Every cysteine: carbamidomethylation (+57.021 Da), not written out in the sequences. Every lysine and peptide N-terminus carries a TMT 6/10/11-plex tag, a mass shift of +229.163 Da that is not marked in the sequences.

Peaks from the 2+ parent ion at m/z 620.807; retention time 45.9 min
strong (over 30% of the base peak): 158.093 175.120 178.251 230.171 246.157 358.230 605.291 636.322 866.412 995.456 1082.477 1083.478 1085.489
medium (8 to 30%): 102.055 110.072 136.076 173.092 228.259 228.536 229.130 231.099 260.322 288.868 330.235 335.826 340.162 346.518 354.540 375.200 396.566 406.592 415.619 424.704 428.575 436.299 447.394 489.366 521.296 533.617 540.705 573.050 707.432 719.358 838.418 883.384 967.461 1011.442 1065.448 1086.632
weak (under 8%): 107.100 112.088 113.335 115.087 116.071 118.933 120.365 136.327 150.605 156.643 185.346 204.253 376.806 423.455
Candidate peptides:
1. QYDTEEAR - 0.99
Modifications: only the fixed ones | Elemental formula: C49[13C]4H82N13[15N]O20 | Share of listed intensity explained: 54% | Bonds covered: 6 of 7 | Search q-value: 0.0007 | Taxon: Desulfitobacterium hafniense | Measured neutral mass: 1239.599 Da | Stretches of unproven order: T4-E5
Fragment assignments:
175.120 y1
246.157 y2
375.200 y3
605.291 y5
883.384 y7
358.230 b1
521.296 b2
636.322 b3
866.412 b5
995.456 b6
158.093 y1-NH3
229.130 y2-NH3
719.358 b4-H2O
330.235 a1
838.418 a5
967.461 a6
231.099 int. TE
102.055 immonium E
112.088 immonium R-NH3
136.076 immonium Y
230.171 tag ion

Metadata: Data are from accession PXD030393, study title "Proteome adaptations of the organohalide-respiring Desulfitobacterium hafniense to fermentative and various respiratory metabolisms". Organism: Desulfitobacterium hafniense DCB-2. Sample details: strain: DCB-2; material: cells; extract: OFF-Gel peptide fraction; fraction: 01. The protease used was trypsin. Fragmentation by HCD; spectra measured on Orbitrap Fusion Lumos.